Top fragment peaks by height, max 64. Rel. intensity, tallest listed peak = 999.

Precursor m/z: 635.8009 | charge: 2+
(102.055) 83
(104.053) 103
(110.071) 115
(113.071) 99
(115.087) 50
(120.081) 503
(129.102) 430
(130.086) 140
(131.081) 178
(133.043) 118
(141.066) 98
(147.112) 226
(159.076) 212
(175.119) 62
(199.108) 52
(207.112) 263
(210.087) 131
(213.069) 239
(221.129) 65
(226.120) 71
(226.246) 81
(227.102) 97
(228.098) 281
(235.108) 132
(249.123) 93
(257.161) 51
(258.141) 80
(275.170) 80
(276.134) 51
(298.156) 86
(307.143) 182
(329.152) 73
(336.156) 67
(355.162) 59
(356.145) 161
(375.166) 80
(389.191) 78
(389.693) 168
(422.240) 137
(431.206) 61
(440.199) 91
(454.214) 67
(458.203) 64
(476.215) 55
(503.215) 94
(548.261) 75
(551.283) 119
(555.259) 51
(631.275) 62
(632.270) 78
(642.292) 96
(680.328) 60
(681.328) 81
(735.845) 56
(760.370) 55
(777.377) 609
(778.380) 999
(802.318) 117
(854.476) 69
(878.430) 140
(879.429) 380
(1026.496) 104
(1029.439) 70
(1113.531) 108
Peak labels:
| m/z | ion |
|---|---|
| 147.112 | y(1) |
| 275.170 | y(2) |
| 422.240 | y(3) |
| 551.283 | y(4) |
| 680.328 | y(5) |
| 777.377 | y(6) |
| 389.191 | y(6)^2 |
| 878.430 | y(7) |
| 159.076 | b(2) |
| 129.102 | y(1)-18 |
| 130.086 | y(1)-17 |
| 257.161 | y(2)-18 |
| 258.141 | y(2)-17 |
| 431.206 | y(7)-17^2 |
| 548.261 | y(9)-17^2 |
| 141.066 | b(2)-18 |
| 228.098 | b(3)-18 |
| 375.166 | b(4)-18 |
| 476.215 | b(5)-18 |
| 131.081 | a(2) |
| 336.156 | int TSF |
| 356.145 | int PEE |
| 503.215 | int PEEF |
| 631.275 | int PEEFQ |
| 102.055 | Imm-E |
| 120.081 | Imm-F |
Candidates, best first:
1. GTSFTPEEFQK (near certain)
Mods: none | Precursor mass error: -0.4 ppm | Matched intensity: 46% | Bonds covered: 8 of 10 | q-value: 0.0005 | Residues the ladder does not order: G1-T2, S3-F4

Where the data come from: Proteins were cut into peptides with trypsin. The data come from Orbitrap Exploris 480.